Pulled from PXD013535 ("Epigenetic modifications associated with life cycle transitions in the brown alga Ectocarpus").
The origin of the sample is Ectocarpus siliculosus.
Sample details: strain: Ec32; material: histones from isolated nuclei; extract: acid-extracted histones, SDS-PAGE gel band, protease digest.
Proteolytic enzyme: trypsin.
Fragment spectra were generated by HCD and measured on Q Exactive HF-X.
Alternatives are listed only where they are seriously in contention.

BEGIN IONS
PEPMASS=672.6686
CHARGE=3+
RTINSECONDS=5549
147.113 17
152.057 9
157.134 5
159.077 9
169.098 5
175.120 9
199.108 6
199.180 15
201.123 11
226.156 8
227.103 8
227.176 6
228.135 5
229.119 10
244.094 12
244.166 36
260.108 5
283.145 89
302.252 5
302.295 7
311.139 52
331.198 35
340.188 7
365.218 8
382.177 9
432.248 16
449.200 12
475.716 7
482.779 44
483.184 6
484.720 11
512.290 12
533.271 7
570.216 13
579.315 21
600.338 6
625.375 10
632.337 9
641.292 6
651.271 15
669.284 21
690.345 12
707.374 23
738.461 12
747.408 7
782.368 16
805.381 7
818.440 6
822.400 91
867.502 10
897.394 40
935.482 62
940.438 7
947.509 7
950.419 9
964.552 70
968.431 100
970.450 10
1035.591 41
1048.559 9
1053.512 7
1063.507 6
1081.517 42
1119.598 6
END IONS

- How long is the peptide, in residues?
  It has 18 residues.

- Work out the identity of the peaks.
  147.113 is y1; 244.166 is y2; 331.198 is y3; 432.248 is y4; 579.315 is y5; 707.374 is y6; 822.400 is y7; 935.482 is y8; 1048.559 is y9; 1119.598 is y10; 483.184 is b4; 570.216 is b5; 669.284 is b6; 782.368 is b7; 897.394 is b8; 449.200 is b8²⁺; 968.431 is b9; 484.720 is b9²⁺; 1081.517 is b10; 226.156 is y2-H2O; 690.345 is y6-NH3; 805.381 is y7-NH3; 651.271 is b6-H2O; 950.419 is b9-H2O; 475.716 is b9-H2O²⁺; 1063.507 is b10-H2O; 641.292 is a6; 940.438 is a9; 199.180 is internal LI-CO; 201.123 is internal LD-CO; 227.176 is internal LI; 229.119 is internal LD; 244.094 is internal DQ

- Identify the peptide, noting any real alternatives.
  SEEHSVLDALIDQFTSPK (99%)

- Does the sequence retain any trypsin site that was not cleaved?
  None were missed.

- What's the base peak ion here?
  It is b9 at m/z 968.431: the first 9 residues (SEEHSVLDA), charge 1+.

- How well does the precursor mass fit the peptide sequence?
  The error is -0.4 ppm relative to the theoretical m/z of 672.6689.

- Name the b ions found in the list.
  b4, b5, b6, b7, b8, b9 and b10.